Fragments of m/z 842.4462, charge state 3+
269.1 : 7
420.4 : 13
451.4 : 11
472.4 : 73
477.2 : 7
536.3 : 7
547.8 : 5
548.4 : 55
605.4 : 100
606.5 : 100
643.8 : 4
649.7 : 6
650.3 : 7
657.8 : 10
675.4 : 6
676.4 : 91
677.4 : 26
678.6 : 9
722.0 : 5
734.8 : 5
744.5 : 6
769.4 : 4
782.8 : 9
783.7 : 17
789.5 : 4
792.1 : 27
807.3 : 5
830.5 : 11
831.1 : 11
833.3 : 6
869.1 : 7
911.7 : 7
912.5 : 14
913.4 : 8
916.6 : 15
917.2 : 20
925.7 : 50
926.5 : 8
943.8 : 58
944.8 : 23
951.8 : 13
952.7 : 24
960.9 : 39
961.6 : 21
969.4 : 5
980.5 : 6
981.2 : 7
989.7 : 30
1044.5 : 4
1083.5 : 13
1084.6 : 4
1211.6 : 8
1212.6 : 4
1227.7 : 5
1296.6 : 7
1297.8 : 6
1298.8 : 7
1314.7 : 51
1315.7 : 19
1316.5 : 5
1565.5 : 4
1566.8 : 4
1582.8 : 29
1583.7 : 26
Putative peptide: (+304.21)-DGPP(+15.99)GPAGNSGSPGNPGIAGPK(+304.21)
Chance of being right: 0.65
Other possibilities: something unlisted [0.35]
What each peak is:
b1 420.4
y1 451.4
y7++ 472.4
b2 477.2
y2 548.4
y3 605.4
b12++ 657.8
y4 676.4
y4 isotope 677.4
y13++ 722.0
b5 744.5
b15-H2O++ 782.8
y5 789.5
b15++ 792.1
y15++ 807.3
b17++ 869.1
b7 912.5
b7 isotope 913.4
b18-H2O++ 916.6
b18++ 925.7
y7 943.8
y7 isotope 944.8
b19++ 960.9
b20-H2O++ 980.5
b20++ 989.7
b9 1083.5
b9 isotope 1084.6
y10 1211.6
y10 isotope 1212.6
b11 1227.7
b12-H2O 1296.6
b12-H2O isotope 1297.8
y11 1298.8
b12 1314.7
b12 isotope 1315.7
b15 1582.8
b15 isotope 1583.7

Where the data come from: The sample was sourced from Mus musculus. Experimental condition: material: dermis. The peptides come from proteins digested with trypsin. Fragmentation: CID; instrument: Orbitrap Fusion Lumos. Fragment masses are of low resolution, good to about 0.5 m/z.